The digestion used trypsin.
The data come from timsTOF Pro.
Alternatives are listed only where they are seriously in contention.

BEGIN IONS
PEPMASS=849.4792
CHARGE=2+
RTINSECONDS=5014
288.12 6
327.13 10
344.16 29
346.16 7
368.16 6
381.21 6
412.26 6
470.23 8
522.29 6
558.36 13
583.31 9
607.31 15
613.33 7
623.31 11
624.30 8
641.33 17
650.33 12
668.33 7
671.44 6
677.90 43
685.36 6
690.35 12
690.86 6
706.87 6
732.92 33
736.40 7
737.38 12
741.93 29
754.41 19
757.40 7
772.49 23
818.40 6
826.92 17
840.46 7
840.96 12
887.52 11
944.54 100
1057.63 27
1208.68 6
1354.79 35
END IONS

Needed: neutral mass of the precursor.
A neutral mass of 1696.944 Da follows from (m/z − 1.00728) × 2.

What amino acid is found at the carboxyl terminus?
Lysine (K)

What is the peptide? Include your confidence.
TNQPSLLGDTLGQILK
Reliability: 0.99
Alternatives: none found

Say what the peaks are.
944.54 -> y9, 677.90 -> y13^2, 1354.79 -> y13, 732.92 -> y14-H2O^2, 344.16 -> b3, 741.93 -> y14^2, 1057.63 -> y10, 772.49 -> y7, 754.41 -> b7, 641.33 -> b6, 558.36 -> y5, 737.38 -> b7-NH3, 840.96 -> precursor-NH3^2, 887.52 -> y8, 623.31 -> b6-H2O, 327.13 -> b3-NH3, 583.31 -> internal PSLLGD, 624.30 -> b6-NH3, 613.33 -> a6, 840.46 -> precursor-H2O^2, 736.40 -> b7-H2O, 671.44 -> y6, 412.26 -> internal LGQI

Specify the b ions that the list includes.
b3, b6 and b7.